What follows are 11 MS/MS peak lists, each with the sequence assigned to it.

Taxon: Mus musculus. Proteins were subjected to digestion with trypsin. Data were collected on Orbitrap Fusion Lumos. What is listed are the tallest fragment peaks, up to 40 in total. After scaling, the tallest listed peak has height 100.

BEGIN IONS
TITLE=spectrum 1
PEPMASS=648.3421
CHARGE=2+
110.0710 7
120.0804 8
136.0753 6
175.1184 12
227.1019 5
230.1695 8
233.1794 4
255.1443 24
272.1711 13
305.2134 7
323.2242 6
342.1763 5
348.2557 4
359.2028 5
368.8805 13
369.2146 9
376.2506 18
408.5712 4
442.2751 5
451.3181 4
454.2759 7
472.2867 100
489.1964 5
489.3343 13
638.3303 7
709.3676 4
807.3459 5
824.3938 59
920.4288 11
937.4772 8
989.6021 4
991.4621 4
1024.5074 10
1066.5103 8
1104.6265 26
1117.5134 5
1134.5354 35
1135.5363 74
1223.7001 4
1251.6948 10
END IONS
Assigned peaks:
- y1 +R, 175.12
- y2 +P, 272.17
- y3 +S, 359.20
- y4 +L, 472.29
- y7 +C[+45.9877]AD, 807.35
- y8 +L, 920.43
- b1 +[+304.2071]-A, 376.25
- b2 +L, 489.33
- b3 +C[+45.9877], 638.33
- b4 +A, 709.37
- b5 +D, 824.39
- b6 +L, 937.48
- b7 +S, 1024.51
- y2-NH3, 255.14
- y3-NH3, 342.18
- y4-H2O, 454.28
- a1, 348.26
- cleaved tag, 305.21
Candidate: [+304.2071]-ALC[+45.9877]ADLSPR
Chance of being right: 0.90

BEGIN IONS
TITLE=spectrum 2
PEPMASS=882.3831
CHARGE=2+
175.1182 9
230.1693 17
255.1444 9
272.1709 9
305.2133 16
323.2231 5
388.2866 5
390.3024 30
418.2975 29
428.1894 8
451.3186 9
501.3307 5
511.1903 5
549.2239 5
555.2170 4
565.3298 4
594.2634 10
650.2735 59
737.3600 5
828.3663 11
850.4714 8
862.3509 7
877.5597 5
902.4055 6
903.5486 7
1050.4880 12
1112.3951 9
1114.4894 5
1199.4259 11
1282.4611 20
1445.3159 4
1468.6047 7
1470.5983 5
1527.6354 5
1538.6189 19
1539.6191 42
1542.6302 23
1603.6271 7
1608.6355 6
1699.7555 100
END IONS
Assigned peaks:
- y1 +R, 175.12
- y2 +P, 272.17
- y4 +QC[+45.9877], 549.22
- y5 +T, 650.27
- y7 +PD, 862.35
- y9 +C[+45.9877]T, 1112.40
- y10 +S, 1199.43
- b1 +[+304.2071]-I, 418.30
- b2 +M[+15.9949], 565.33
- b5 +SC[+45.9877]T, 902.41
- b7 +PD, 1114.49
- y2-NH3, 255.14
- y11-CH4SO, 1282.46
- b2-CH4SO, 501.33
- b4-CH4SO, 737.36
- b7-CH4SO, 1050.49
- a1, 390.30
- cleaved tag, 305.21
Candidate: [+304.2071]-IM[+15.9949]SC[+45.9877]TPDTQC[+45.9877]PR
Chance of being right: 0.90

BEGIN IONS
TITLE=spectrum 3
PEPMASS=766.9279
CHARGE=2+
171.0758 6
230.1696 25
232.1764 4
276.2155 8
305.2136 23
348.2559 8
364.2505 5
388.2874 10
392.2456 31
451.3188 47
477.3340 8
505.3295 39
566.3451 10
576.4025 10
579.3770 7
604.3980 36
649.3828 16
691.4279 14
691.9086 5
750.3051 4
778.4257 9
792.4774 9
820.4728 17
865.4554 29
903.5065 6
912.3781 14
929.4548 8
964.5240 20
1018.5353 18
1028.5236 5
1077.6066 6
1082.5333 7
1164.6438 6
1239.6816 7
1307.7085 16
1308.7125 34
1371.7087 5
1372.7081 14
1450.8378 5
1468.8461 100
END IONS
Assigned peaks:
- y1 +K[+304.2071], 451.32
- y2 +D, 566.35
- y5 +SEM[+15.9949], 929.45
- y6 +V, 1028.52
- b1 +[+304.2071]-S, 392.25
- b2 +L, 505.33
- b3 +V, 604.40
- b4 +S, 691.43
- b5 +E, 820.47
- b7 +M[+15.9949]D, 1082.53
- y3-CH4SO, 649.38
- y4-CH4SO, 778.43
- y5-CH4SO, 865.46
- y6-CH4SO, 964.52
- y7-CH4SO, 1077.61
- b6-CH4SO, 903.51
- b7-CH4SO, 1018.54
- a1, 364.25
- a2, 477.33
- a3, 576.40
- a5, 792.48
- cleaved tag, 305.21
Candidate: [+304.2071]-SLVSEM[+15.9949]DK[+304.2071]
Chance of being right: 0.99
Modifications: a TMTpro tag on the N-terminus, oxidation on M6 and a TMTpro tag on K8
Error: -0.0 ppm
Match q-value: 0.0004
Stretches of unproven order: none

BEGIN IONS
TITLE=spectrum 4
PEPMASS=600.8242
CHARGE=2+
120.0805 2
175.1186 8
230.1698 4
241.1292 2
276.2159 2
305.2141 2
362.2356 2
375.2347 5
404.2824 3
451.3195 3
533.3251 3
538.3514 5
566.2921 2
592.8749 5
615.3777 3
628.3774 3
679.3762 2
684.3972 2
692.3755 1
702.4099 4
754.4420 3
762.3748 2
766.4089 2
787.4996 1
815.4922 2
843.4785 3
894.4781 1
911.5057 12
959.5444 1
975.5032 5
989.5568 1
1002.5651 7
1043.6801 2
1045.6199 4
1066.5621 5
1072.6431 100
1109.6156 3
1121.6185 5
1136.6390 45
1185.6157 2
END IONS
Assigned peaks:
- y1 +R, 175.12
- y6, 692.38
- b1 +[+304.2071]-G, 362.24
- b3 +M[+15.9949]G, 566.29
- b4 +L, 679.38
- b5 +S, 766.41
- y6-CH4SO, 628.38
- b4-CH4SO, 615.38
- b5-CH4SO, 702.41
- b6-CH4SO, 815.49
- cleaved tag, 305.21
Candidate: [+304.2071]-GM[+15.9949]GLSLM[+15.9949]R
Chance of being right: 0.90
Modifications: a TMTpro tag on the N-terminus, oxidation on M2 and oxidation on M7
Error: +1.0 ppm
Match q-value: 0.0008
Stretches of unproven order: L6-M7

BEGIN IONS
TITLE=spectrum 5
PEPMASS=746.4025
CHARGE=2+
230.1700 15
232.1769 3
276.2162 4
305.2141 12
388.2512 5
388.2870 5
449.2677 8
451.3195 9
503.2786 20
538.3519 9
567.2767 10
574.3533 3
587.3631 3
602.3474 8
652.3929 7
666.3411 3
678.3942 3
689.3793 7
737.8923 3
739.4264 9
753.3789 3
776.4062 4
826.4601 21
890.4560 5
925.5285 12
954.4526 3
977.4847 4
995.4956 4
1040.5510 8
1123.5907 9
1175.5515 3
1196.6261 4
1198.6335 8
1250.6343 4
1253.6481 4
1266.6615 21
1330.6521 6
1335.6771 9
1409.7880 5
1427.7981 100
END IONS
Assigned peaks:
- y1 +K[+304.2071], 451.32
- y2 +S, 538.35
- y3 +N, 652.39
- y4 +S, 739.43
- y5 +S, 826.46
- y6 +V, 925.53
- y7 +D, 1040.55
- b2 +[+304.2071]-M[+15.9949]D, 567.28
- b3 +V, 666.34
- b4 +S, 753.38
- b6 +SN, 954.45
- b2-CH4SO, 503.28
- b3-CH4SO, 602.35
- b4-CH4SO, 689.38
- b5-CH4SO, 776.41
- b6-CH4SO, 890.46
- b7-CH4SO, 977.48
- precursor-NH3 2+, 737.89
- cleaved tag, 305.21
Candidate: [+304.2071]-M[+15.9949]DVSSNSK[+304.2071]
Chance of being right: 0.99
Modifications: a TMTpro tag on the N-terminus, oxidation on M1 and a TMTpro tag on K8
Error: +0.6 ppm
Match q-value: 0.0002
Stretches of unproven order: none

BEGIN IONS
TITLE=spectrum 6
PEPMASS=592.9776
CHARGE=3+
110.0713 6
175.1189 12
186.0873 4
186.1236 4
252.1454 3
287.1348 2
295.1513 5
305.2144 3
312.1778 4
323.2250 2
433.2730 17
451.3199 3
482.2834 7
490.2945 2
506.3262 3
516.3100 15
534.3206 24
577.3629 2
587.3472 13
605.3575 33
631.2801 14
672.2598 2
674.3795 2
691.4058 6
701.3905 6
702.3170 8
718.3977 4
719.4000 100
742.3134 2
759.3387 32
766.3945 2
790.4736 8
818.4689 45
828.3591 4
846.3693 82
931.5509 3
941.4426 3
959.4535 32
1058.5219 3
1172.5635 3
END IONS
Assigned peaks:
- y1 +R, 175.12
- y2 +H, 312.18
- y4 +GL, 482.28
- y5 +C[+45.9877], 631.28
- y6 +A, 702.32
- y7 +G, 759.34
- y8 +S, 846.37
- y9 +L, 959.45
- y10 +V, 1058.52
- y11 +N, 1172.56
- b1 +[+304.2071]-Q, 433.27
- b2 +T, 534.32
- b3 +A, 605.36
- b4 +N, 719.40
- b5 +V, 818.47
- b6 +L, 931.55
- y2-NH3, 295.15
- y7-NH3, 742.31
- y8-H2O, 828.36
- y9-H2O, 941.44
- b2-H2O, 516.31
- b3-H2O, 587.35
- b4-H2O, 701.39
- a2, 506.33
- a3, 577.36
- a4, 691.41
- a5, 790.47
- int AN, 186.09
- int TAN, 287.13
- imm(H), 110.07
- cleaved tag, 305.21
Candidate: [+304.2071]-QTANVLSGAC[+45.9877]GLHR
Chance of being right: 0.90

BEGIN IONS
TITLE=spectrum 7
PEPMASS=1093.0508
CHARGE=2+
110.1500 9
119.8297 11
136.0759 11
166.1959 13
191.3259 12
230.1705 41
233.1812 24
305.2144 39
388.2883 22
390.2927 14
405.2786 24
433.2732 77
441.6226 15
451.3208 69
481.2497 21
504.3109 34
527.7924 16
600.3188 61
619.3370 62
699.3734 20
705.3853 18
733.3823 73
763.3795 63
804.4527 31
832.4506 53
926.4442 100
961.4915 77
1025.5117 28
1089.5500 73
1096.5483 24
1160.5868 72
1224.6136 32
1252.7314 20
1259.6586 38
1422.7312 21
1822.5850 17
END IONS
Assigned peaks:
- y1 +K[+304.2071], 451.32
- y2 +C[+45.9877], 600.32
- y3 +Y, 763.38
- y4 +Y, 926.44
- y5 +V, 1025.51
- y6 +A, 1096.55
- y7 +Q, 1224.61
- b1 +[+304.2071]-Q, 433.27
- b2 +A, 504.31
- b3 +D, 619.34
- b4 +N, 733.38
- b5 +V, 832.45
- b6 +E, 961.49
- b7 +Q, 1089.55
- b8 +A, 1160.59
- b9 +V, 1259.66
- b10 +Y, 1422.73
- a1, 405.28
- a4, 705.39
- a5, 804.45
- imm(Y), 136.08
- cleaved tag, 305.21
Candidate: [+304.2071]-QADNVEQAVYYC[+45.9877]K[+304.2071]
Chance of being right: 0.90

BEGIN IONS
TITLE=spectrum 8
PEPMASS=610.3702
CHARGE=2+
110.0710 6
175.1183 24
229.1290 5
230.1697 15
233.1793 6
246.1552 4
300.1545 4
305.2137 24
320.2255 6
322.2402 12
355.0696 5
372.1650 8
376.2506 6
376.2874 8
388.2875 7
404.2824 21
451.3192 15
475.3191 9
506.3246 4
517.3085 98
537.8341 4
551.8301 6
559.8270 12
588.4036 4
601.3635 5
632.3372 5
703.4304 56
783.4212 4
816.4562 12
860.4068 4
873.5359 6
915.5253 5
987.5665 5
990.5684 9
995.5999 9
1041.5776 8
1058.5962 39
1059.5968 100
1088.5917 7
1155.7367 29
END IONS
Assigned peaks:
- y1 +R, 175.12
- y2 +A, 246.16
- y5 +LGT, 517.31
- y6 +D, 632.34
- y8 +AL, 816.46
- b1 +[+304.2071]-V, 404.28
- b2 +A, 475.32
- b3 +L, 588.40
- b4 +D, 703.43
- b6 +LG, 873.54
- y2-NH3, 229.13
- a1, 376.29
- precursor-H2O 2+, 601.36
- int ALD, 300.15
- cleaved tag, 305.21
Candidate: [+304.2071]-VALDLGTAR
Chance of being right: 0.99
Modifications: a TMTpro tag on the N-terminus
Error: +0.1 ppm
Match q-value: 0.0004
Stretches of unproven order: L5-G6

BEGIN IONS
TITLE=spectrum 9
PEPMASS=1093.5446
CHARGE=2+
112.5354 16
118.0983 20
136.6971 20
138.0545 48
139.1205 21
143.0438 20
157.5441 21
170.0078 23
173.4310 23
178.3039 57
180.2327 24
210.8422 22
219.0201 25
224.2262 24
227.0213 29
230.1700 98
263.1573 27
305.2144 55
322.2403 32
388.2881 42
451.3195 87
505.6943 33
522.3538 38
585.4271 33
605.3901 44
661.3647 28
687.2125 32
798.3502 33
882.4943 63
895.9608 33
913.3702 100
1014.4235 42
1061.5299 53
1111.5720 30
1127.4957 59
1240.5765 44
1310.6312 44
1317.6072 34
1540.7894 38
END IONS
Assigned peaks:
- y1 +K[+304.2071], 451.32
- y2 +A, 522.35
- b4, 798.35
- b5 +D, 913.37
- b6 +T, 1014.42
- b7 +L, 1127.50
- b8 +I, 1240.58
- y3-CH4SO, 605.39
- y5-CH4SO, 882.49
- cleaved tag, 305.21
Candidate: [+304.2071]-NC[+45.9877]ETDTLINYM[+15.9949]AK[+304.2071]
Chance of being right: 0.90

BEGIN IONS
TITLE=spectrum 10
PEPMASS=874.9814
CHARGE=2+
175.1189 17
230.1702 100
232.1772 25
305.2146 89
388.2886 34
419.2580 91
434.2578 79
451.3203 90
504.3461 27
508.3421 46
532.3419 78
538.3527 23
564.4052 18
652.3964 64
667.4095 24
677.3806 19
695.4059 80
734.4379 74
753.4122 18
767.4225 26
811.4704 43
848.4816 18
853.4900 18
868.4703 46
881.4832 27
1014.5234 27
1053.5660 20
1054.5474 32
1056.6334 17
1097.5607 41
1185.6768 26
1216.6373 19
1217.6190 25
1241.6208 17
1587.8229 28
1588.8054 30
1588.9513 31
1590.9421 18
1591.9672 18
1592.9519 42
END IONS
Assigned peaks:
- y1 +K[+304.2071], 451.32
- y2 +S, 538.35
- y4 +GG, 652.40
- y5 +D, 767.42
- y6 +T, 868.47
- y7 +W, 1054.55
- y8 +Y, 1217.62
- b1 +[+304.2071]-N, 419.26
- b2 +L, 532.34
- b3 +Y, 695.41
- b4 +W, 881.48
- b6 +TD, 1097.56
- a2, 504.35
- a3, 667.41
- a4, 853.49
- cleaved tag, 305.21
Candidate: [+304.2071]-NLYWTDGGSK[+304.2071]
Chance of being right: 0.99
Modifications: a TMTpro tag on the N-terminus and a TMTpro tag on K10
Error: +5.3 ppm
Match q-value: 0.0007
Stretches of unproven order: none

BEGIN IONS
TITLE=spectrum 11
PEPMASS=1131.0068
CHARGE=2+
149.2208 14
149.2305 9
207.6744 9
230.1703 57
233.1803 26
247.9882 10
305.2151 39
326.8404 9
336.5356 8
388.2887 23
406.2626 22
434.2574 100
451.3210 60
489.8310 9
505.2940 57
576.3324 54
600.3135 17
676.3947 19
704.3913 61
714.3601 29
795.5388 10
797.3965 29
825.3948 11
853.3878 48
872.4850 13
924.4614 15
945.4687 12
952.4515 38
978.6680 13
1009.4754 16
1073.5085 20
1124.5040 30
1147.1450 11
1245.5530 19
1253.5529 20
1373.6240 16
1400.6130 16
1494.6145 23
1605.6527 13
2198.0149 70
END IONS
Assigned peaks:
- y1 +K[+304.2071], 451.32
- y2 +C[+45.9877], 600.31
- y3 +N, 714.36
- b1 +[+304.2071]-E, 434.26
- b2 +A, 505.29
- b3 +A, 576.33
- b4 +Q, 704.39
- b5 +C[+45.9877], 853.39
- b6 +V, 952.45
- b7 +G, 1009.48
- b8 +D, 1124.50
- b9 +E, 1253.55
- b10 +F, 1400.61
- y4-CH4SO, 797.40
- y6-CH4SO, 1073.51
- y8-CH4SO, 1245.55
- a1, 406.26
- a4, 676.39
- a5, 825.39
- a6, 924.46
- cleaved tag, 305.22
Candidate: [+304.2071]-EAAQC[+45.9877]VGDEFM[+15.9949]NC[+45.9877]K[+304.2071]
Chance of being right: 0.90